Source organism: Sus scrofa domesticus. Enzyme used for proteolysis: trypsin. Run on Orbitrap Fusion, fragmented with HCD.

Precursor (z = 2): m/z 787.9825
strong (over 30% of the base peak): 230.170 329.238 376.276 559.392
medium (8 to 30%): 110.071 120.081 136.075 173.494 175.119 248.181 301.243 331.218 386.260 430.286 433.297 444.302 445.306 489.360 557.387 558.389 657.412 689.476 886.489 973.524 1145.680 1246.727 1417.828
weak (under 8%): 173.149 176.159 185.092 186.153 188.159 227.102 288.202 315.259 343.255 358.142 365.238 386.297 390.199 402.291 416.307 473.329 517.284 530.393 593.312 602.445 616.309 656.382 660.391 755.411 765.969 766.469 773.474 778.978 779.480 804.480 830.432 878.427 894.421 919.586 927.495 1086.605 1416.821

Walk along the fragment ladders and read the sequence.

The precursor at m/z 787.9825 with charge 2+ has a neutral mass of 1573.950 Da.

From the C-terminus, the y series, with water plus one proton (19.018) as its origin:
y1 376.276: +357.258 = K(+229.16)
y2 489.360: +113.084 = L/I
y3 602.445: +113.085 = L/I
y4 689.476: +87.031 = S
y6 919.586: +230.110 = a mass that would fit E + T, or M + V
y8 1145.680: +226.094 = a mass that would fit E + P
y9 1246.727: +101.047 = T
Step from the final y ion to the whole peptide (MH+): 328.23 = V with the terminal +229.16

b-ion series, N-terminus onward, starting at 1.007 (a proton):
b1 329.238: +328.231 = V with the terminal +229.16
b2 430.286: +101.048 = T
b4 656.382: +226.096 = a mass that would fit E + P
b6 886.489: +230.107 = a mass that would fit E + T, or M + V
b7 973.524: +87.035 = S
b8 1086.605: +113.081 = L/I
Going from the last b ion to the whole peptide (MH+ minus water): 470.34 = a mass that would fit K(+229.16) + L/I

That gives [TMT6plex]-VT[226.096][230.107]SLLK[TMT6plex]; these steps do not settle the rest. L is written for L/I.

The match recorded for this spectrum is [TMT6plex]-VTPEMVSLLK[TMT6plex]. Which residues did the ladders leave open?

PE weighs 226.095, for the gap of 226.096.
MV weighs 230.109, for the gap of 230.107.
The peptide's calculated mass is 1573.952 Da.

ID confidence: firm
Fragment matches:
230.170: tag ion
376.276: y1
329.238: b1
430.286: b2
1145.680: y8
301.243: a1
489.360: y2
689.476: y4
386.260: y5-NH3++
1246.727: y9
886.489: b6
973.524: b7
656.382: b4
602.445: y3
402.291: a2
919.586: y6
779.480: precursor-H2O++ M+1
1086.605: b8
358.142: internal PEM
778.978: precursor-H2O++